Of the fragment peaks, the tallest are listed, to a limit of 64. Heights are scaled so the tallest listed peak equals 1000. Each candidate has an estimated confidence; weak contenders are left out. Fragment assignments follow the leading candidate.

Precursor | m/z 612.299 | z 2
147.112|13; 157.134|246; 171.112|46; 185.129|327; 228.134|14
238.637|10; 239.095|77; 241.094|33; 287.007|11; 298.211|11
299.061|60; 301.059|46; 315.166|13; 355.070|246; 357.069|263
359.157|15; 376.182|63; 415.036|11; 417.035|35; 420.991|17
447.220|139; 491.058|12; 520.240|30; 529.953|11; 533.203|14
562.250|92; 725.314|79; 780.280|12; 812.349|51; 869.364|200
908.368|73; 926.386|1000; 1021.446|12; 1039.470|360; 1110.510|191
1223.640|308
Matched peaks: 147.112 y1 +K, 376.182 y3 +ND, 447.220 y4 +A, 562.250 y5 +D, 725.314 y6 +Y, 812.349 y7 +S, 869.364 y8 +G, 926.386 y9 +G, 1039.470 y10 +I, 520.240 y10²⁺, 1110.510 y11 +A, 185.129 b2 +IA, 298.211 b3 +I, 359.157 y3-NH3, 908.368 y9-H2O, 1021.446 y10-H2O, 157.134 a2, 171.112 int. IG, 228.134 int. IGG, 315.166 int. IGGS
Matches:
1) IAIGGSYDANDK (99%)
Modifications: none
Formula: C52H82N14O20
Calculated monoisotopic mass: 1222.5830 Da
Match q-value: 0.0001
Order not shown by the fragments: N10-D11

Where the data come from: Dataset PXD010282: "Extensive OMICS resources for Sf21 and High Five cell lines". Species listed for the study: Spodoptera frugiperda and Trichoplusia ni. Conditions of this sample: strain: High Five; material: cells; extract: tryptic peptides, high pH reversed-phase prefractionated; method: MaxQuant Andromeda peak list, HCD FTMS. Digested with trypsin. The software merged each recognised isotope cluster into one peak at charge 1.